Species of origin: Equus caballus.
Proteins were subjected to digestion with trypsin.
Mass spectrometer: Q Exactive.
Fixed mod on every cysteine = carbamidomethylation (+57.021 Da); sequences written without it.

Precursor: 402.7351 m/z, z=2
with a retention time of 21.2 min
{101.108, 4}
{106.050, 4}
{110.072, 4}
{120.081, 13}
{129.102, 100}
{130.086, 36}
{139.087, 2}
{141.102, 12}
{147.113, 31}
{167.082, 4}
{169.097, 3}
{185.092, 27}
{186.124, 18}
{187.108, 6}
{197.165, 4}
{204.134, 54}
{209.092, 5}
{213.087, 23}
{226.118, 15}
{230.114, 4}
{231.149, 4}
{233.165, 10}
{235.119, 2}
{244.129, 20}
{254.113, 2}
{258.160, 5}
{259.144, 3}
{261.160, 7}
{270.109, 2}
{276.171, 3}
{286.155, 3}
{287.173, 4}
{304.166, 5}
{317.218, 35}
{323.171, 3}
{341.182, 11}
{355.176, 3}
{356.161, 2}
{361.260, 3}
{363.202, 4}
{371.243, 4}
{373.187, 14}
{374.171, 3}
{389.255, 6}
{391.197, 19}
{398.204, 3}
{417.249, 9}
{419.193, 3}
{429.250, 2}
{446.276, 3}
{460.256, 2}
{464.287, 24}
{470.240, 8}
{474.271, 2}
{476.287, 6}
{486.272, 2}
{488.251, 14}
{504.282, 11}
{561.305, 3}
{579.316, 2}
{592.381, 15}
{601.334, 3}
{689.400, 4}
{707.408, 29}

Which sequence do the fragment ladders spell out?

Precursor neutral mass is 803.456 Da (m/z 402.7351, charge state 2+).

From the C-terminus, the y series, with water plus one proton (19.018) as its origin:
y1 147.113: +128.095 = K
y2 204.134: +57.021 = G
y3 317.218: +113.084 = L/I
y4 464.287: +147.069 = F
Spacing between the final y ion and MH+: 340.18 = an unresolved gap

The b series is read from the N-terminus and starts from a proton (1.007):
b2 244.129: +243.122 = maybe D + K, or R + S; order not shown
b3 341.182: +97.053 = P
b4 488.251: +147.069 = F
b5 601.334: +113.083 = L/I
Remainder from the last b ion to MH+ minus water: 185.12 = maybe G + K; order not shown

So far the sequence reads [243.122]PFLGK, with masses in place of the unread parts. Each L may be isoleucine.

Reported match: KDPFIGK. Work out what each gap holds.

243.122 = KD (calculated 243.122)
Calculated mass 803.454 Da; observed 803.456 Da.

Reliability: 95%
What each peak is:
101.108 a1
120.081 imm F
129.102 y1-H2O
130.086 y1-NH3
147.113 y1
185.092 int DP-CO
186.124 y2-H2O
187.108 y2-NH3
204.134 y2
213.087 int DP
226.118 b2-H2O
233.165 int FI-CO
244.129 b2
261.160 int FI
317.218 y3
323.171 b3-H2O
341.182 b3
446.276 y4-H2O
460.256 a4
464.287 y4
470.240 b4-H2O
488.251 b4
601.334 b5